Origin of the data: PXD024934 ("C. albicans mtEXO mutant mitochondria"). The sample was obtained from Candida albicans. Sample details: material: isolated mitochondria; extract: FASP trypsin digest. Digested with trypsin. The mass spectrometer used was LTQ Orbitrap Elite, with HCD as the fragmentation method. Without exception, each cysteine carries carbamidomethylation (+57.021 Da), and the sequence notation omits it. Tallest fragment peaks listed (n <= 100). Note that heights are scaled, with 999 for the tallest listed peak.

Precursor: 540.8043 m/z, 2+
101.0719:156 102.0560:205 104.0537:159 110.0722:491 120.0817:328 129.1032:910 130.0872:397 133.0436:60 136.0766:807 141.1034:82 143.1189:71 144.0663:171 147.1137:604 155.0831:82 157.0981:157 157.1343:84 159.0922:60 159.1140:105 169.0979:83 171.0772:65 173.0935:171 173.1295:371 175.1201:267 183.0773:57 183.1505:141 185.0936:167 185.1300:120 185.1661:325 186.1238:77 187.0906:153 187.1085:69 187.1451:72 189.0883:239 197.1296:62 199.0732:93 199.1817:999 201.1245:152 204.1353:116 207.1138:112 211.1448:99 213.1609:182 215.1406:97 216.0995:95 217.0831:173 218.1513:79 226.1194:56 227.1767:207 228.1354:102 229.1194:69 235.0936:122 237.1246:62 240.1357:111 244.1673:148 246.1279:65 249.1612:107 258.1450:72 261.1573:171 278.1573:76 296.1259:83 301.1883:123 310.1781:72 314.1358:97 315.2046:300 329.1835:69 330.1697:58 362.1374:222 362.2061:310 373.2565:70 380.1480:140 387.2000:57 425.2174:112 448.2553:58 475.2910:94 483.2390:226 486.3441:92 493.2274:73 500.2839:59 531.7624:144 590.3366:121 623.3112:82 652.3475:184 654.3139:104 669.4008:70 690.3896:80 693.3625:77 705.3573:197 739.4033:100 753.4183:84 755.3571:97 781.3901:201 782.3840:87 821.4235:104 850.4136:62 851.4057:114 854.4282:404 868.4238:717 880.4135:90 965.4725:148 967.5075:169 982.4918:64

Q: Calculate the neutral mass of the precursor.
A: 1079.594 Da [(m/z − 1.00728) × 2].

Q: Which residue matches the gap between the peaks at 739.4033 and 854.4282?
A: Between the peaks lies a gap of 115.0249, matching aspartate (D), for which the residue mass is 115.0269.

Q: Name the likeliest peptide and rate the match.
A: IIDTYITNK, probability 99%

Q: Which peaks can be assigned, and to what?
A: a2 199.1817; y1-H2O 129.1032; Imm-Y 136.0766; y1 147.1137; y7 854.4282; y1-NH3 130.0872; y3 362.2061; int DTY-H2O 362.1374; b2 227.1767; y2 261.1573; y8 967.5075; int DTY 380.1480; y6 739.4033; y4 475.2910; int ITN 329.1835; int IDT 330.1697
Probably co-isolated: LPSELNYSR, charge 2, m/z 539.78; its peaks: y1 175.1201; b2 211.1448; y3 425.2174; y5 652.3475; y6 781.3901; y7 868.4238; y8 965.4725